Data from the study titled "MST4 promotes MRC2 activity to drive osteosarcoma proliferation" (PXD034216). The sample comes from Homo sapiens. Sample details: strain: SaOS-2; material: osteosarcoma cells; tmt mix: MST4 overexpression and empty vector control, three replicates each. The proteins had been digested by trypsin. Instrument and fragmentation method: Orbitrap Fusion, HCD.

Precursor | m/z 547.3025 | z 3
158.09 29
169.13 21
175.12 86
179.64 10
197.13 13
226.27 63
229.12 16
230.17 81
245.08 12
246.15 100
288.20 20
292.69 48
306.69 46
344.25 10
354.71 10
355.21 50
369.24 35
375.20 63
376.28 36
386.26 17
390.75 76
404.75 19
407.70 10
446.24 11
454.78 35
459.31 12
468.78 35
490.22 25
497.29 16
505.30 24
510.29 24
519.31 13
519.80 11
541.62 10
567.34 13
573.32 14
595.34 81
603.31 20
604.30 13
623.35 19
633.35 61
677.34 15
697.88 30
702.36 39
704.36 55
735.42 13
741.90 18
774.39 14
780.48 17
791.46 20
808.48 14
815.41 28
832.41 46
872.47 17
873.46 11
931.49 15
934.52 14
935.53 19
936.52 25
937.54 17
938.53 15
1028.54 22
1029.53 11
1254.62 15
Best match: (tmt)-RPEPVQTLDEAR
Assignment confidence: very high, 99%
Modified residues: a TMT 6/10/11-plex tag on the N-terminus; Chemical formula: C67[13C]4H119N20[15N]O23; Mass error: -2.2 ppm; Bonds covered: 10 of 11; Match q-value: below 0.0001; Species: Homo sapiens; Measured neutral mass: 1638.886 Da; Residues the ladder does not order: P2-E3
Ion assignments: [(246.15, "y2"), (175.12, "y1"), (595.34, "b3-NH3"), (230.17, "tag ion"), (375.20, "y3"), (633.35, "b9 2+"), (704.36, "y6"), (355.21, "b4 2+"), (832.41, "y7"), (306.69, "b3 2+"), (468.78, "b6 2+"), (697.88, "b10 2+"), (158.09, "y1-NH3"), (490.22, "y4"), (510.29, "b7-H2O 2+"), (1028.54, "y9"), (169.13, "int(PV-CO)"), (791.46, "b5-NH3"), (603.31, "y5"), (404.75, "b5 2+"), (386.26, "b1"), (1254.62, "y11"), (931.49, "y8"), (808.48, "b5"), (197.13, "int(PV)"), (519.31, "b7 2+"), (245.08, "int(DE)"), (407.70, "y7-H2O 2+"), (541.62, "parent-NH3 3+")]